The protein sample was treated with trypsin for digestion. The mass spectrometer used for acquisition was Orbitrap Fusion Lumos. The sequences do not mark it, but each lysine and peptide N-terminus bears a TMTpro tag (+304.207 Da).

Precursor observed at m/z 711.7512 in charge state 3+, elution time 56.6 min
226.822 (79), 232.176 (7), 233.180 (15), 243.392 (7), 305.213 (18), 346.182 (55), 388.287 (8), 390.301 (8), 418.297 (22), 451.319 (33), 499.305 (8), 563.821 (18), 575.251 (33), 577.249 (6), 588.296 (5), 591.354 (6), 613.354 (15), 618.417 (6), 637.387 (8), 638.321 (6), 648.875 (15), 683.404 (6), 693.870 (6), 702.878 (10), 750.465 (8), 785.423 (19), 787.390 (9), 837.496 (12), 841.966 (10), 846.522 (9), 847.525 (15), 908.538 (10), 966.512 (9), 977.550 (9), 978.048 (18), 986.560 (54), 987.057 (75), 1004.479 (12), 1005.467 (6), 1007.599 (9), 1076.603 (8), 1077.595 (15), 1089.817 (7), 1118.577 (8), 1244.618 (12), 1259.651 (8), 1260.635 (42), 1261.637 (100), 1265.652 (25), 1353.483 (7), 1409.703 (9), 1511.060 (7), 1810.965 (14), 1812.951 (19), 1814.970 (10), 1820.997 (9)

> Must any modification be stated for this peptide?
Yes. Modification list: deamidation on Q9.

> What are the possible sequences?
MKEEVASGQ[Deamidated]IK
Assignment confidence: 0.95

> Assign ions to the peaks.
* 305.21 = intact tag
* 451.32 = y1+
* 499.31 = b3++
* 563.82 = b4++
* 613.35 = b5++
* 648.88 = b6++
* 750.47 = y4+
* 785.42 = b9++
* 837.50 = y5+
* 841.97 = b10++
* 908.54 = y6+
* 1007.60 = y7+

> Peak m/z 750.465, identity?
Ion: y4+. m/z: 750.465. Corresponds to the last 4 residues (GQIK), charge 1+.

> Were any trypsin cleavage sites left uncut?
1 skipped, after K2.

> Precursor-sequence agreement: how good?
With a calculated m/z of 711.7517, the error comes to -0.7 ppm.

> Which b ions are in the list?
b3, b4, b5, b6, b9 and b10.